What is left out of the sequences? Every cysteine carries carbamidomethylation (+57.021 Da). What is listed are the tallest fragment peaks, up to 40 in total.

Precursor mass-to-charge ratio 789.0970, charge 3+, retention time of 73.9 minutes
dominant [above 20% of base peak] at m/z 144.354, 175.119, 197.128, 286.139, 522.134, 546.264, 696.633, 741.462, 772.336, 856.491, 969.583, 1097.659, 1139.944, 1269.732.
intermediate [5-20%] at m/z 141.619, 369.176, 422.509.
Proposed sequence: ADVLTTGAGNPVGDKLN(+0.98)VITVGPR
Match probability: 0.90
Close rivals: none close
PTMs: deamidation on N17 | Precursor mass error: +1.8 ppm | Bonds covered: 7 of 23 | Protein's organism: Homo sapiens
Marked peaks: y1+ = 175.119; int(PV) = 197.128; b3+ = 286.139; int(PVGD) = 369.176; y7+ = 741.462; y8+ = 856.491; y9+ = 969.583; y10+ = 1097.659; y12+ = 1269.732

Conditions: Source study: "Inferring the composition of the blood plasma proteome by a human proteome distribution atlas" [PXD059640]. The sample was taken from Homo sapiens. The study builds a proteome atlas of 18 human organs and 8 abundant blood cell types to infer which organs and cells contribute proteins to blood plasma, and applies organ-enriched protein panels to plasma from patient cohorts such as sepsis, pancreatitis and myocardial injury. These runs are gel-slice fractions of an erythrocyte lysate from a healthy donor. Digestion of the proteins employed trypsin. Spectra were acquired by HCD fragmentation; the instrument was Q Exactive.